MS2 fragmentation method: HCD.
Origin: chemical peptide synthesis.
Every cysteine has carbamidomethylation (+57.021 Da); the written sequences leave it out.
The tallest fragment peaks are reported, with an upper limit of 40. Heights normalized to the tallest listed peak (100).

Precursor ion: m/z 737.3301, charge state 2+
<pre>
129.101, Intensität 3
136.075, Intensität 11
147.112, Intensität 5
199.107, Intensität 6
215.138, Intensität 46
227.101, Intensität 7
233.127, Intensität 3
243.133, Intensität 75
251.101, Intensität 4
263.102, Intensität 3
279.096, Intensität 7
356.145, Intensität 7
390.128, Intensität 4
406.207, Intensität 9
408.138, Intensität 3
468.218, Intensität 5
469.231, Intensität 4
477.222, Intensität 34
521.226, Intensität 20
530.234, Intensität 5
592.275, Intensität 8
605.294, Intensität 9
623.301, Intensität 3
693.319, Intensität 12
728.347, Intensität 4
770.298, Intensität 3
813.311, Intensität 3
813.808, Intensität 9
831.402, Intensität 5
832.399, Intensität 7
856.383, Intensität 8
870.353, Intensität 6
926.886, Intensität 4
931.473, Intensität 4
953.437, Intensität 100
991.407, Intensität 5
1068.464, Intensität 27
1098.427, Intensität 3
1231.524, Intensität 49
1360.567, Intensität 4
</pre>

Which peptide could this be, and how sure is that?
LEYDPYTADMQK (99%)

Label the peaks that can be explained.
b2 at 243.133, y10 at 1231.524, a2 at 215.138, y8++ at 477.222, b4 at 521.226, y6 at 693.319, immonium Y at 136.075, y3 at 406.207, y5 at 592.275, y7 at 856.383, int. YD at 279.096, y8-H2O++ at 468.218, y1 at 147.112, y11 at 1360.567, int. EYD-H2O at 390.128, int. YD-CO at 251.101, y1-H2O at 129.101, int. EYD at 408.138

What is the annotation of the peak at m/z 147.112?
The m/z 147.112 peak is y1, meaning the last residue (K), charge 1+.

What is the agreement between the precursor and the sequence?
Theory gives m/z 737.3319; the error is then -2.5 ppm.

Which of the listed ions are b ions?
b2 and b4.

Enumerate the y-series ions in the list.
y1, y3, y5, y6, y7, y8, y10 and y11.